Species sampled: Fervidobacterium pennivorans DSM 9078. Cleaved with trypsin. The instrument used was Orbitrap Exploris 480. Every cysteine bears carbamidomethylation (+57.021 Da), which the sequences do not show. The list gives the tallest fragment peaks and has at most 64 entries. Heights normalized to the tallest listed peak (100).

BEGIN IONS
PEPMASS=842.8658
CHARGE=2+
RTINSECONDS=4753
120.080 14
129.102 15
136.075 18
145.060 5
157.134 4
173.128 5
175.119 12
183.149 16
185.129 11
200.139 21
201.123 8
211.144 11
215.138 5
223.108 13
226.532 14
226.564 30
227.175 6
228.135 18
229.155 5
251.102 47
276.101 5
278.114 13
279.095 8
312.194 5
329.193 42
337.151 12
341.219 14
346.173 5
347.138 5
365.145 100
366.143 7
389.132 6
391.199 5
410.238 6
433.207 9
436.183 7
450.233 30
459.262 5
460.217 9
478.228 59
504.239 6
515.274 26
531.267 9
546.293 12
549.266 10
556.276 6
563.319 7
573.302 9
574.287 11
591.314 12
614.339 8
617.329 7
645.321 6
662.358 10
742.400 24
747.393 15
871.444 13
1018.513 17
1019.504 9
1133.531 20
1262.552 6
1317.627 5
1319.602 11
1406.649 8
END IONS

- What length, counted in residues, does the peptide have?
  Residue count: 15.

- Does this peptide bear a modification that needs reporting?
  No, none to report.

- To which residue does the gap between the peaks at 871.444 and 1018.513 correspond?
  Delta = 147.069; match: phenylalanine (F) (residue mass 147.068).

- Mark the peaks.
  175.12 y1 | 329.19 y3 | 515.27 y4 | 614.34 y5 | 742.40 y7 | 871.44 y8 | 1018.51 y9 | 1133.53 y10 | 1319.60 y12 | 1406.65 y13 | 279.10 b2 | 251.10 a2 | 228.14 GAV internal | 389.13 SGED internal | 120.08 imm F | 136.08 imm Y

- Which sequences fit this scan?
  DYSGEDFEGAVWPGR
Probability correct: 99%

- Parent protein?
  Family 31 glycosyl hydrolase, alpha-glucosidase (Ferpe_1831, H9UED9), residues 277 to 291.